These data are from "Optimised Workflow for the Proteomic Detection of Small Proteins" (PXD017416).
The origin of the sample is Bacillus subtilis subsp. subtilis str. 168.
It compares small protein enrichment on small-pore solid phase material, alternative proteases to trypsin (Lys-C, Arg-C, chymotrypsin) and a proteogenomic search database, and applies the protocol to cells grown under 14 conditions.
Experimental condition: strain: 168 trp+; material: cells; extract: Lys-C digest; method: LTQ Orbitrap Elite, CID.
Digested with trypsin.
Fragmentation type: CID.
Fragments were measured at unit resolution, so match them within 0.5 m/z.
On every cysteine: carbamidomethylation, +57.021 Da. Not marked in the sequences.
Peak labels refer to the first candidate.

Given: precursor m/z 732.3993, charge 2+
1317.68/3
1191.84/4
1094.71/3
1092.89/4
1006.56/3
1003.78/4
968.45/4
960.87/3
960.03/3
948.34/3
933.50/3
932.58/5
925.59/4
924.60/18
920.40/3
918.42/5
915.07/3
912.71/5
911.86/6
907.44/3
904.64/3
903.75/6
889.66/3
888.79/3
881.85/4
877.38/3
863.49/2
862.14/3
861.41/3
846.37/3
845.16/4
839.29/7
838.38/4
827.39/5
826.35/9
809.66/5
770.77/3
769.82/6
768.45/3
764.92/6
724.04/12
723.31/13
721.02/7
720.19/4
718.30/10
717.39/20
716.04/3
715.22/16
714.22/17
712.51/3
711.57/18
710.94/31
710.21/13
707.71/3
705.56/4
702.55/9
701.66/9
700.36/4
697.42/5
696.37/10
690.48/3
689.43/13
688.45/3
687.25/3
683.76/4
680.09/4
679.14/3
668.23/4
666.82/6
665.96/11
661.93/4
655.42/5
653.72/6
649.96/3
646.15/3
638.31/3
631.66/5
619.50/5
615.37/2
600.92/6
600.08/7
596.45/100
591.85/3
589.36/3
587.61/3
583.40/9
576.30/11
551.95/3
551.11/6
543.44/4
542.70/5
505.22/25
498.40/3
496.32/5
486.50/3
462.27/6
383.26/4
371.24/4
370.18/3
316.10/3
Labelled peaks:
m/z 496.32: y4
m/z 583.40: y5
m/z 696.37: y6
m/z 809.66: y7
m/z 924.60: y8
m/z 1094.71: y10
m/z 1191.84: y11
m/z 596.45: y11++
m/z 370.18: b3
m/z 655.42: b6
m/z 768.45: b7
m/z 968.45: b9
m/z 1317.68: b12
m/z 638.31: b6-NH3
m/z 863.49: b8-H2O
m/z 723.31: precursor-H2O++
m/z 697.42: y6 M+1
m/z 925.59: y8 M+1
Rank 1: [+43.0058]-NDPGIDILSVIHK
Confidence: 0.90
PTMs: carbamylation on the N-terminus; Elemental formula: C64H106N18O21; Monoisotopic mass: 1462.7780 Da; Explained intensity: 29%; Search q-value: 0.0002; Species: Bacillus subtilis